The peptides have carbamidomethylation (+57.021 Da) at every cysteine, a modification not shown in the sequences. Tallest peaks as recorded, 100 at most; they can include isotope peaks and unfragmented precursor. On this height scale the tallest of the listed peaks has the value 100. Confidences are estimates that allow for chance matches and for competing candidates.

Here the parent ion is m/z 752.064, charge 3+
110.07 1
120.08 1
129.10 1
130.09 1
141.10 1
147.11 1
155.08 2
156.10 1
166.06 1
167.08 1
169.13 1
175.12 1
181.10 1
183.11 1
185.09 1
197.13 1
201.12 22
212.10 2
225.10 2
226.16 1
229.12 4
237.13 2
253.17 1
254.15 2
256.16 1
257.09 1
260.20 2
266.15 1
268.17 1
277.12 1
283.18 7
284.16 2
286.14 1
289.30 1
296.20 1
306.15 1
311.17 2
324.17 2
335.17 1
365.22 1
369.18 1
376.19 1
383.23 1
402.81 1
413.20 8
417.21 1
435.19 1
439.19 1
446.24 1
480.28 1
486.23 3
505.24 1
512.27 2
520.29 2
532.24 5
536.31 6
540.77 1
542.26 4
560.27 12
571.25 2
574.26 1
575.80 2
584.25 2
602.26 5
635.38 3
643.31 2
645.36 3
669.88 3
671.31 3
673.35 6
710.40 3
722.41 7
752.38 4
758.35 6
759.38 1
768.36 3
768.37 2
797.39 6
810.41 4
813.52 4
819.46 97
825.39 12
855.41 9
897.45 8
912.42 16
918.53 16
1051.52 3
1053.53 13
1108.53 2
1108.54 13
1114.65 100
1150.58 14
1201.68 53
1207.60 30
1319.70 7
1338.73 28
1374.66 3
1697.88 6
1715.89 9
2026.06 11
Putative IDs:
1. DIGPGVYDVHSPVVPSVEFIK [high, 99%]
Elemental formula: C105H160N24O31
Calculated mass: 2253.1681 Da
Backbone bonds with an ion: 13 of 20
Fragment annotation:
- 110.07: immonium H
- 120.08: immonium F
- 129.10: y1-H2O
- 130.09: y1-NH3
- 147.11: y1
- 155.08: internal GP
- 167.08: internal SP-H2O
- 169.13: internal PV-CO
- 185.09: internal SP
- 197.13: internal PV
- 201.12: a2
- 212.10: internal GPG
- 225.10: internal HS
- 229.12: b2
- 237.13: internal VH
- 254.15: internal PGV
- 260.20: y2
- 268.17: internal IGP
- 277.12: internal EF
- 286.14: b3
- 296.20: internal PVV
- 306.15: internal VHS-H2O
- 311.17: internal GPGV
- 324.17: internal VHS
- 376.19: internal VEF
- 383.23: internal SPVV
- 413.20: internal PSVE
- 417.21: internal PGVY
- 435.19: internal GVYD
- 439.19: internal DVHS
- 536.31: y4
- 560.27: internal PSVEF
- 635.38: y5
- 669.88: y12²⁺
- 673.35: internal PSVEFI
- 710.40: y13-H2O²⁺
- 722.41: y6
- 810.41: b16²⁺
- 819.46: y7
- 918.53: y8
- 1114.65: y10
- 1201.68: y11
- 1338.73: y12
- 1697.88: y15-H2O
- 1715.89: y15
- 2026.06: y19

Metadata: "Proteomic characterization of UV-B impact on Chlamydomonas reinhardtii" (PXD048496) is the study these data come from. Derived from Chlamydomonas reinhardtii. The sample: material: cells, membrane-enriched pellet; treatment: UV-B; time: 16 h; medium: High Salt Medium. Cleavage enzyme: trypsin. Recorded on Q Exactive HF.